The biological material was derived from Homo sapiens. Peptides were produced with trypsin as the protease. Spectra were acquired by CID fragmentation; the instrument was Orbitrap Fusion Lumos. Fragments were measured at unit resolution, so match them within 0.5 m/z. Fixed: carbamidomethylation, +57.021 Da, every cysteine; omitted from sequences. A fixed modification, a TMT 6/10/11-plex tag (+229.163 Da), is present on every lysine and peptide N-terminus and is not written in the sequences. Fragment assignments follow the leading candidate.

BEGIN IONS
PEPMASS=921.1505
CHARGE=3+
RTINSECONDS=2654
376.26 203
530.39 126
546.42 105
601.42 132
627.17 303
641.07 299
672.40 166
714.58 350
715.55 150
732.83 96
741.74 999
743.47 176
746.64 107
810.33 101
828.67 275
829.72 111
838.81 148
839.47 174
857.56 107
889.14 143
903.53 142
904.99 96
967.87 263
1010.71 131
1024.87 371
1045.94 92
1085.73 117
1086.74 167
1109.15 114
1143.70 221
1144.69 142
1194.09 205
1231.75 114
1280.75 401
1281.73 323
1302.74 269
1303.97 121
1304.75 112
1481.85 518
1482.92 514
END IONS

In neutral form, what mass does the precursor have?
By the relation M = (m/z − 1.00728) × 3, M is 2760.430 Da.

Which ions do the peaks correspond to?
376.26: y1
546.42: y3
714.58: y5
828.67: y6
1085.73: y9
1481.85: y14
741.74: y14++
810.33: y15++
889.14: y17++
1045.94: y22++
530.39: b4
601.42: b5
672.40: b6
743.47: b7
857.56: b9
1086.74: b12
1143.70: b13
1280.75: b14
641.07: b14++
746.64: b17++
967.87: b22++
1024.87: b23++
838.81: y16++ or b19++
715.55: y5 M+1
829.72: y6 M+1
1144.69: b13 M+1
1281.73: b14 M+1
1482.92: y14 M+1

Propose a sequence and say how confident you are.
ASAAAAAGGGATGHPGGGQGAENPAGLK [0.99]

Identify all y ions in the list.
y1, y3, y5, y6, y9, y14, y15, y17 and y22.

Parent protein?
Sperm-associated antigen 1 (SPAG1, Q07617), residues 422 to 449.